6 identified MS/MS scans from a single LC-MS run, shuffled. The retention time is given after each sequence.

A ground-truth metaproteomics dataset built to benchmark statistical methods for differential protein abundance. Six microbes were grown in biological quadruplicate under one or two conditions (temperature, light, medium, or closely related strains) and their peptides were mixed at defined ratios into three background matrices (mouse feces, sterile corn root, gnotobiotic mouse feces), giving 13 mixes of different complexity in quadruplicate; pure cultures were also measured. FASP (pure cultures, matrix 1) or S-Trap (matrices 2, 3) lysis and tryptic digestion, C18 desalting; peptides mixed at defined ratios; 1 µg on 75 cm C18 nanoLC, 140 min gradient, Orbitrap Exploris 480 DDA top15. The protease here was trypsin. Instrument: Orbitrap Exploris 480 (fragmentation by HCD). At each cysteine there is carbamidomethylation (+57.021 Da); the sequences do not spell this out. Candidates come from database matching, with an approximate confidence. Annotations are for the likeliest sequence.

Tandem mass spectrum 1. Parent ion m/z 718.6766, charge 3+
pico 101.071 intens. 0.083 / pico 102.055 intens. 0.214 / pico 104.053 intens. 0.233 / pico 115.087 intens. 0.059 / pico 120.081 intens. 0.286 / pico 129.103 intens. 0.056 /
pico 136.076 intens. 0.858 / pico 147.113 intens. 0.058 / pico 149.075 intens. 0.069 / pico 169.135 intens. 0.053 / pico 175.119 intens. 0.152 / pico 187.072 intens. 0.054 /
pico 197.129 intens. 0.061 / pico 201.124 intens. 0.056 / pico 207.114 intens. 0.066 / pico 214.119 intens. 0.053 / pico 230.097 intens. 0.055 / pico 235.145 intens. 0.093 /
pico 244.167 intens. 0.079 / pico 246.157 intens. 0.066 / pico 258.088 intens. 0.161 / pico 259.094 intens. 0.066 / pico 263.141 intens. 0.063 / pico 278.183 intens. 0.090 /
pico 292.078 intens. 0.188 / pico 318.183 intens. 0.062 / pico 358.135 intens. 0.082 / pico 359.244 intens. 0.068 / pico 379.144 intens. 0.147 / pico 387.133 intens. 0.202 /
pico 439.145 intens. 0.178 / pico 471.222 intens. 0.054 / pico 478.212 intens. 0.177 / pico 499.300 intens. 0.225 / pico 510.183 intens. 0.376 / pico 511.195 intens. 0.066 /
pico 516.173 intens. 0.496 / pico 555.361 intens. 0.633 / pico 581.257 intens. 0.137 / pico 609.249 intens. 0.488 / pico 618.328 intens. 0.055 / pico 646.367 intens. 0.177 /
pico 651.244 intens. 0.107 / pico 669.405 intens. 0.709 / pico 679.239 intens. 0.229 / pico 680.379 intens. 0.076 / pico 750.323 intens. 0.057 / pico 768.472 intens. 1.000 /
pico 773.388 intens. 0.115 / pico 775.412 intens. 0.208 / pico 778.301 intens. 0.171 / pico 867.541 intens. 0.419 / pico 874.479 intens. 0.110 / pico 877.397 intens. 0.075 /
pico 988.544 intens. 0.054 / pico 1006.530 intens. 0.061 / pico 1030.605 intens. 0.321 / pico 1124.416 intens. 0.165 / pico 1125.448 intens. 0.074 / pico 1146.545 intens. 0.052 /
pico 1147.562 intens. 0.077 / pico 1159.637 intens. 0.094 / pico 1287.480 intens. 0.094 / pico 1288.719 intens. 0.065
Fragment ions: y1 at 175.119 | y2 at 246.157 | y3 at 359.244 | y5 at 555.361 | y5(2+) at 278.183 | y6 at 669.405 | y7 at 768.472 | y8 at 867.541 | y9 at 1030.605 | y10 at 1159.637 | y13(2+) at 773.388 | b2 at 292.078 | b3 at 439.145 | b4 at 510.183 | b5 at 609.249 | b9 at 1124.416 | b10 at 1287.480 | a5 at 581.257 | int VP-28 at 169.135 | int VP at 197.129 | int VN at 214.119 | int EE at 259.094 | int FAV at 318.183 | int CFA at 379.144 | int PCE at 387.133 | int CFAV at 478.212 | int PCEE at 516.173 | int PCEEY at 679.239 | Imm-E at 102.055 | Imm-M at 104.053 | Imm-F at 120.081 | Imm-Y at 136.076
Candidates:
- MCFAVPCEEYVVNPVLAR (confidence 0.99)
Probable second peptide in the scan: VYGLDNVQAGEMVEFPGGIR (3+), giving b2 at 263.141 | y5 at 499.300 | y6 at 646.367 | y7 at 775.412 | y8 at 874.479 | b11 at 1146.545
Recorded at 117.6 min

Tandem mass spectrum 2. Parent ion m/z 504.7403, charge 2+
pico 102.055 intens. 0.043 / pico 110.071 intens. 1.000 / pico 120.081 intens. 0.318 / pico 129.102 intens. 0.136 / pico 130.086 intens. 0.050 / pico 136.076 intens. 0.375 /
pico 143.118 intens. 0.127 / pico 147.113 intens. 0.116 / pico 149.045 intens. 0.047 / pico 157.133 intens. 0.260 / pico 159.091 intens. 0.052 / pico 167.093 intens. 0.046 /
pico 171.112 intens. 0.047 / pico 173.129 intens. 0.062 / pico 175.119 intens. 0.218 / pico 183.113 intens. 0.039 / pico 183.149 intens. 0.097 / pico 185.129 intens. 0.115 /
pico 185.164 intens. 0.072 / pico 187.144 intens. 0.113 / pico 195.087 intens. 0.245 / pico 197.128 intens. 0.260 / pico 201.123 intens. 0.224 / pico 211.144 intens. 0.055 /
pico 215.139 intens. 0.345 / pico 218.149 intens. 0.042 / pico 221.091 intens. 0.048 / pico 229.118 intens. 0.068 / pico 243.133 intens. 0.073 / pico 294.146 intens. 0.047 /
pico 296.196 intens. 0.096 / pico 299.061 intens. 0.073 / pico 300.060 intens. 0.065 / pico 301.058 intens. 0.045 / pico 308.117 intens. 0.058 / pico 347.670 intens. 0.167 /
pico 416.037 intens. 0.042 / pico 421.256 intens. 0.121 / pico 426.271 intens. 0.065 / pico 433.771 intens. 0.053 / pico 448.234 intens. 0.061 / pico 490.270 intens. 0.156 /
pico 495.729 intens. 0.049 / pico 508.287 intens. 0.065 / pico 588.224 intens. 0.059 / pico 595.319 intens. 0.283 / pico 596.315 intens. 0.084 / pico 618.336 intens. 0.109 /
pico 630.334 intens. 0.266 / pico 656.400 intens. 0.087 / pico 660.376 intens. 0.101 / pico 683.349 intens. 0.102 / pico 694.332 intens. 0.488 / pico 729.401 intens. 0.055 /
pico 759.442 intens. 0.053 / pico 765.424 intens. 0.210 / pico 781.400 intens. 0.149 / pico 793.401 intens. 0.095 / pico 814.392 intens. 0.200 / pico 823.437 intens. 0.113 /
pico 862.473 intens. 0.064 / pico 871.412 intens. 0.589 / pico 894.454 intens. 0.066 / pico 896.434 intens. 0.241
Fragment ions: y1 at 175.119 | y3 at 421.256 | y5 at 683.349 | y6 at 814.392 | y7 at 871.412 | b2 at 195.087 | b5 at 588.224 | b3-18 at 308.117 | a2 at 167.093 | precursor-18(2+) at 495.729 | Imm-H at 110.071 | Imm-F at 120.081
Candidates:
- HGMFDFVR (confidence 0.99)
Recorded at 75.7 min

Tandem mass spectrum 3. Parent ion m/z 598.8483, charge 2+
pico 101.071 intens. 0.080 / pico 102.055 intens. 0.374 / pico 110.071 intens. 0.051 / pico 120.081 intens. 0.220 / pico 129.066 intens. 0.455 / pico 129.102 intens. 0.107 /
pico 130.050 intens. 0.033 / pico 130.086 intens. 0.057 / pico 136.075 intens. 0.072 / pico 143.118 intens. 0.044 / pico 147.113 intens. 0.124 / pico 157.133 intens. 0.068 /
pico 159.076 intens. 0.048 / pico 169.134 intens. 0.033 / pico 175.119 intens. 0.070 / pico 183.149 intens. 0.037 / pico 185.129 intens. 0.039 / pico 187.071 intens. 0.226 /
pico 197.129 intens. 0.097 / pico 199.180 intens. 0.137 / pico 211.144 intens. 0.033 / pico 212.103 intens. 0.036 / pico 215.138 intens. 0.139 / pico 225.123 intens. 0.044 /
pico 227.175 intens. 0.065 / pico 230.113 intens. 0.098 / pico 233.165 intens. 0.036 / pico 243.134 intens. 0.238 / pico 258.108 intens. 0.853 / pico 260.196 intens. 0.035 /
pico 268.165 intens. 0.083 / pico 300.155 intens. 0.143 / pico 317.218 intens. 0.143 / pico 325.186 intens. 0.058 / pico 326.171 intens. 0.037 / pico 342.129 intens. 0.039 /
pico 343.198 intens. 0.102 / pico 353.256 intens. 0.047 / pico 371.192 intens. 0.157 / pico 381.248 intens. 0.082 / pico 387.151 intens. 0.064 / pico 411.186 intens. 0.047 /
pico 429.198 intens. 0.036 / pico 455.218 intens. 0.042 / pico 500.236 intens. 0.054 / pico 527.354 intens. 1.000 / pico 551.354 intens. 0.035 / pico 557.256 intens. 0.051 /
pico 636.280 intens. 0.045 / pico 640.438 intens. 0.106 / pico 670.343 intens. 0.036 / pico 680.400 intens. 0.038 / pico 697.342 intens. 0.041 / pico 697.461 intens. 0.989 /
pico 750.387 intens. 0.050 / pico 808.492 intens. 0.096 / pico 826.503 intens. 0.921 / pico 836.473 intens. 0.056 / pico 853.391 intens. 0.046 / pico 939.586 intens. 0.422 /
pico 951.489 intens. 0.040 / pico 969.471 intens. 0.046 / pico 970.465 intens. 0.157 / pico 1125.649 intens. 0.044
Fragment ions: y1 at 147.113 | y2 at 260.196 | y3 at 317.218 | y5 at 527.354 | y6 at 640.438 | y7 at 697.461 | y8 at 826.503 | y9 at 939.586 | y11 at 1125.649 | b2 at 129.066 | b3 at 258.108 | b4 at 371.192 | b5 at 500.236 | b6 at 557.256 | b7 at 670.343 | y1-18 at 129.102 | y1-17 at 130.086 | y8-18 at 808.492 | a2 at 101.071 | a3 at 230.113 | a4 at 343.198 | int GE-28 at 159.076 | int IP-28 at 183.149 | int GE at 187.071 | int IP at 211.144 | int EL-28 at 215.138 | int EL-18 at 225.123 | int EL at 243.134 | int GIP at 268.165 | int GEL at 300.155 | int GIPL at 381.248 | int GELE at 429.198 | Imm-E at 102.055
Candidates:
- AGELEGIPLGIK (confidence 0.99)
Recorded at 96.2 min

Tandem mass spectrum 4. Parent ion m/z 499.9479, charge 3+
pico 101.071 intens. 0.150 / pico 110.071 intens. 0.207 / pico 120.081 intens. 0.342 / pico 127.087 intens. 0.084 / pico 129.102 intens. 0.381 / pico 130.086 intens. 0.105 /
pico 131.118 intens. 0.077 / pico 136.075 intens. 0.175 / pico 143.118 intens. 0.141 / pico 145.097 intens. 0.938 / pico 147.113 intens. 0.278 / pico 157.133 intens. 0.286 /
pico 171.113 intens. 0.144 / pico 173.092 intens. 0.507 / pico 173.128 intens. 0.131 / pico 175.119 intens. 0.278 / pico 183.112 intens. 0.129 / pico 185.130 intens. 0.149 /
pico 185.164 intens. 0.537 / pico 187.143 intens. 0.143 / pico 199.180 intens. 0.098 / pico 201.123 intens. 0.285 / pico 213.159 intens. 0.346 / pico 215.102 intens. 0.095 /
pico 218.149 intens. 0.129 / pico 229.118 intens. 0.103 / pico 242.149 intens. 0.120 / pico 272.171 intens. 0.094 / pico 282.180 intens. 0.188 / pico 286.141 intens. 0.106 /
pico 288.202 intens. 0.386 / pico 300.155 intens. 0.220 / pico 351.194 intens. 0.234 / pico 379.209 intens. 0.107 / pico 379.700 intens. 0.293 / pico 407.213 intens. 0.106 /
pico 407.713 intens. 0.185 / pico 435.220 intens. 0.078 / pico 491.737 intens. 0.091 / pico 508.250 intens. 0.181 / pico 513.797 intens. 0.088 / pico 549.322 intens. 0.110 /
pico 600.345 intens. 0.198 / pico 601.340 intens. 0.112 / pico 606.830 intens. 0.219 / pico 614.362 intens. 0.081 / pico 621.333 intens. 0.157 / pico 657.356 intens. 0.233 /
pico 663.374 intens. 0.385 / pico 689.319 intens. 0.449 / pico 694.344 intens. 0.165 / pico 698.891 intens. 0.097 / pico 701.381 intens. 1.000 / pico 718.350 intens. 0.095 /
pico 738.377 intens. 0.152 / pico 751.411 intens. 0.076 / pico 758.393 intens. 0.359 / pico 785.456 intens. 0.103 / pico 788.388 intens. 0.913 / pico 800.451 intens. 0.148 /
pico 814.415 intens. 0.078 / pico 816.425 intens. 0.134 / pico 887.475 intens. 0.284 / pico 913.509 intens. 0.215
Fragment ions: y1 at 147.113 | y2 at 218.149 | y6 at 657.356 | y7 at 785.456 | y9 at 913.509 | y10(2+) at 513.797 | y11(2+) at 549.322 | y12(2+) at 606.830 | y13(2+) at 663.374 | y14(2+) at 698.891 | b2 at 173.092 | y1-18 at 129.102 | y1-17 at 130.086 | y2-17 at 201.123 | a2 at 145.097 | int ALG at 242.149 | int ALD at 300.155 | Imm-Q at 101.071
Candidates:
- TALDALGAKPDQVAK (confidence 0.99)
Recorded at 62.0 min

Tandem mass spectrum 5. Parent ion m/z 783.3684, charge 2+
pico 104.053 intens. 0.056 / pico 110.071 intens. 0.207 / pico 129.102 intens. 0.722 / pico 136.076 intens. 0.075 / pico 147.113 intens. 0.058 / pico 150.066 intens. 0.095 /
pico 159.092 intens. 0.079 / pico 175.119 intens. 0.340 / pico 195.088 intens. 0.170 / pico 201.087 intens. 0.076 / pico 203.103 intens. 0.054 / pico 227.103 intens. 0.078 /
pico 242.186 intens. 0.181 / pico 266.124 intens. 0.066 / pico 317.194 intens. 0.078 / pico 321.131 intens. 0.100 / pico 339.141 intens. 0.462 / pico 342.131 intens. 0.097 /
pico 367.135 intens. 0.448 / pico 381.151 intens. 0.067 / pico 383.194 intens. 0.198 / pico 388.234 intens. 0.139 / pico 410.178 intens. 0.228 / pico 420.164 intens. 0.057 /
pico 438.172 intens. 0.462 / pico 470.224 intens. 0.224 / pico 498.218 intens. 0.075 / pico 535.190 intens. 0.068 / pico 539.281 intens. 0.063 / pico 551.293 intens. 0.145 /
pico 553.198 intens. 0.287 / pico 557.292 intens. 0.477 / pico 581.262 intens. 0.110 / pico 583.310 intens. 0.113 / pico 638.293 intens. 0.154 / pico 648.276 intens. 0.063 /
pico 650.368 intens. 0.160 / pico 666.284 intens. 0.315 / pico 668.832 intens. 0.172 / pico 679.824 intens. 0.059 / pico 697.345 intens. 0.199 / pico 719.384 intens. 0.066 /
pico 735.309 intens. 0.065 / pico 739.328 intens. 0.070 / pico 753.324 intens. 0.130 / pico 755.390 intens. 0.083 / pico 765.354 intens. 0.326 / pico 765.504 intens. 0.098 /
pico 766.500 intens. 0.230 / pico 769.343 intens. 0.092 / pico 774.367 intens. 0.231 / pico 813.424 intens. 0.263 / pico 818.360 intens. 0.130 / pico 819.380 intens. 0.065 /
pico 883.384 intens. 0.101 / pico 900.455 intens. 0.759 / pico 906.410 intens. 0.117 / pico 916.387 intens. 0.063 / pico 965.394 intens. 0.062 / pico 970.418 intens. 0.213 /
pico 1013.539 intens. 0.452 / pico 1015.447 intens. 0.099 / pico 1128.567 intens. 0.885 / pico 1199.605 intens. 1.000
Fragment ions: y1 at 175.119 | y3 at 317.194 | y4 at 388.234 | y5 at 551.293 | y6 at 650.368 | y7 at 813.424 | y8 at 900.455 | y9 at 1013.539 | y10 at 1128.567 | y11 at 1199.605 | y12(2+) at 668.832 | y13(2+) at 697.345 | b4 at 367.135 | b5 at 438.172 | b6 at 553.198 | b7 at 666.284 | b9 at 916.387 | b10 at 1015.447 | b5-18 at 420.164 | b6-18 at 535.190 | b7-18 at 648.276 | b8-18 at 735.309 | a4 at 339.141 | a5 at 410.178 | precursor-18(2+) at 774.367 | int GH at 195.088 | int GHA at 266.124 | int DGHA at 381.151 | Imm-H at 110.071 | Imm-Y at 136.076
Candidates:
- GDGHADLSYVYAAAR (confidence 0.99)
Recorded at 69.0 min

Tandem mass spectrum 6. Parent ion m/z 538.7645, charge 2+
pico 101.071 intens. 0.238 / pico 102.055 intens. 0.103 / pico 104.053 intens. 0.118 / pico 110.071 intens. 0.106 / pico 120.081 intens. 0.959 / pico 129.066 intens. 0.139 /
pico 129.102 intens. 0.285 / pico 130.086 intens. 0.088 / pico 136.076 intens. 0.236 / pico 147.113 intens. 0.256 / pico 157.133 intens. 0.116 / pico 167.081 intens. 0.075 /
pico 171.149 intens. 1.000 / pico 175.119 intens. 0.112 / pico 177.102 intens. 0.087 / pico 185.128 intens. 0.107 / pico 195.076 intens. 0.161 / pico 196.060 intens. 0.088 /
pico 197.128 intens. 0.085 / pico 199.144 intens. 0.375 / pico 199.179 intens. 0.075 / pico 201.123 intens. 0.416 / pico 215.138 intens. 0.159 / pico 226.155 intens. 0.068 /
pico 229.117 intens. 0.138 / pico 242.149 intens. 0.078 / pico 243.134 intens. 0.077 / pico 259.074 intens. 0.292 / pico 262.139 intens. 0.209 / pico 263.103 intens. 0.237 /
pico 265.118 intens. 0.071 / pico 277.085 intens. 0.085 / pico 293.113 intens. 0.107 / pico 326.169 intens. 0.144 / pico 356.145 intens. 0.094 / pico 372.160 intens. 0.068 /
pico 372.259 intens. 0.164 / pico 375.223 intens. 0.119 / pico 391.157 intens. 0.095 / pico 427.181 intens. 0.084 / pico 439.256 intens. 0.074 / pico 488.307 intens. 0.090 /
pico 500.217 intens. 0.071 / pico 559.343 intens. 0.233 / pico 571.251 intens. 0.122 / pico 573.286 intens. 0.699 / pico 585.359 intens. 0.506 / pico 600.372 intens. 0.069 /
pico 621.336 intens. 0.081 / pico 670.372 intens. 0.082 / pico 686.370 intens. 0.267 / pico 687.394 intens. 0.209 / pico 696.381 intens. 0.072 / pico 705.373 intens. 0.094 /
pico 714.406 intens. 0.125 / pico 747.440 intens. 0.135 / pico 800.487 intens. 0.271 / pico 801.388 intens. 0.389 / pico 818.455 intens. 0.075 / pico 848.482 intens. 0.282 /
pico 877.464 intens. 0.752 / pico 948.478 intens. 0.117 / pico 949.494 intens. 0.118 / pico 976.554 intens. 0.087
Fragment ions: y1 at 147.113 | y5 at 573.286 | y6 at 686.370 | y7 at 801.388 | y8 at 948.478 | b2 at 129.066 | b4 at 391.157 | y1-18 at 129.102 | y1-17 at 130.086 | y2-17 at 201.123 | a2 at 101.071 | int DLP at 326.169 | int PEE at 356.145 | int PEEA at 427.181 | Imm-E at 102.055 | Imm-F at 120.081
Candidates:
- GAFDLPEEAK (confidence 0.99)
Probable second peptide in the scan: EM[+15.9949]LQALIDK (2+), giving y2 at 262.139 | b2 at 277.085 | y3 at 375.223 | y4 at 488.307 | y5 at 559.343 | y7 at 800.487
Recorded at 72.4 min